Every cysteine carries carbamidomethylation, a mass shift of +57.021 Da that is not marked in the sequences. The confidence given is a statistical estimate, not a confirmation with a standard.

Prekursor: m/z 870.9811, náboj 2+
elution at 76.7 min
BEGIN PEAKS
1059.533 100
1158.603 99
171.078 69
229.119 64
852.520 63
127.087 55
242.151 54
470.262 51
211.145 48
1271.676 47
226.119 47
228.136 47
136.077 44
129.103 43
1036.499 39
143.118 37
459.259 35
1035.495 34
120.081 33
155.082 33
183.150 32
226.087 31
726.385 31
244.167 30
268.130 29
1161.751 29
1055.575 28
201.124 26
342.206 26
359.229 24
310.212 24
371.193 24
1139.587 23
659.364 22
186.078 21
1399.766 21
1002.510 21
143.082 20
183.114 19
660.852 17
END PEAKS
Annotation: 129.103: y1-H2O, 201.124: a2, 229.119: b2, 244.167: y2, 342.206: b3, 371.193: internal-Q(deam)IQ, 459.259: y4, 470.262: b4, 659.364: y6, 1002.510: y9, 1059.533: y10, 1158.603: y11, 1271.676: y12, 1399.766: y13
Suggested sequence: VQ(deam)IQIVGDDLTVTNPK
Match confidence: very high, 98%
Lower-ranked matches: n/a
Mods: deamidation on Q2; Elemental formula: C76H129N19O27; Calculated mass: 1739.9305 Da; Matched intensity: 40%; From protein: Beta-enolase (ENO3, A0ABM5EJR9); Precursor neutral mass: 1739.948 Da; Residues whose order the peaks leave open: V1-Q2, D8-L10, T11-V12, T13-N14, P15-K16

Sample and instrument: Species in the dataset: Anolis carolinensis and Pogona vitticeps. Sample details: material: back skin. The peptides result from digestion with trypsin. Setup: Orbitrap Exploris 480, HCD.